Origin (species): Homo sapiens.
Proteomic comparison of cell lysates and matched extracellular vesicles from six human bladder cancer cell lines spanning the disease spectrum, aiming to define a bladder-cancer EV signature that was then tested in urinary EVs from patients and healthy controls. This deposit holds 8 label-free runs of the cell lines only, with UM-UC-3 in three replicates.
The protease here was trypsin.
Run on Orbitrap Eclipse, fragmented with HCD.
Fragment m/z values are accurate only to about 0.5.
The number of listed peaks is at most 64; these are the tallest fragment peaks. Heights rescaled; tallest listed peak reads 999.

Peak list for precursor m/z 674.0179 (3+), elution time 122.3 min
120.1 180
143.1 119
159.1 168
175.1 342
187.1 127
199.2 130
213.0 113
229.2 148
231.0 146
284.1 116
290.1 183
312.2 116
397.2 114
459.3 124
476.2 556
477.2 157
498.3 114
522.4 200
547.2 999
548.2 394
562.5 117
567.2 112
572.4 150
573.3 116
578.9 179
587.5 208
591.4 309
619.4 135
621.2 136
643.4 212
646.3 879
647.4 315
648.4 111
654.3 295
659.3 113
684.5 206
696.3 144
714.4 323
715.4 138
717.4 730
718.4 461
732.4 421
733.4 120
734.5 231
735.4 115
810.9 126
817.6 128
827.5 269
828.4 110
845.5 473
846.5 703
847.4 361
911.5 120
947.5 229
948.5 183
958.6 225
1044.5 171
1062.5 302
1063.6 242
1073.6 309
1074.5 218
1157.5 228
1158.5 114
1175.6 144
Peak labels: y1 +R (175.1); y2 +D (290.1); y3 +W (476.2); y4 +A (547.2); y5 +V (646.3); y6 +A (717.4); y7 +E (846.5); y8 +T (947.5); y9 +D (1062.5); y10 +L (1175.6); b4 (397.2); b5 +T (498.3); b7 +SF (732.4); b8 +I (845.5); b9 +L (958.6); b10 +D (1073.6); y9-H2O (1044.5); y10-H2O (1157.5); b7-H2O (714.4); b8-H2O (827.5); b11-H2O++ (578.9); b12-H2O++ (643.4); immonium F (120.1); immonium W (159.1); y3 M+1 (477.2); y4 M+1 (548.2); y5 M+1 (647.4); b7-H2O M+1 (715.4); b7 M+1 (733.4); y7 M+1 (847.4); y9 M+1 (1063.6); b10 M+1 (1074.5); y10-H2O M+1 (1158.5)
Best match: LPSVTSFILDTEAVAWDR (secure, 99%)
PTMs: none
Formula: C92H142N22O29
Monoisotopic mass: 2019.0313 Da
Error: +0.3 ppm
Backbone bonds with an ion: 13 of 17
Protein's organism: Homo sapiens
Neutral mass: 2019.032 Da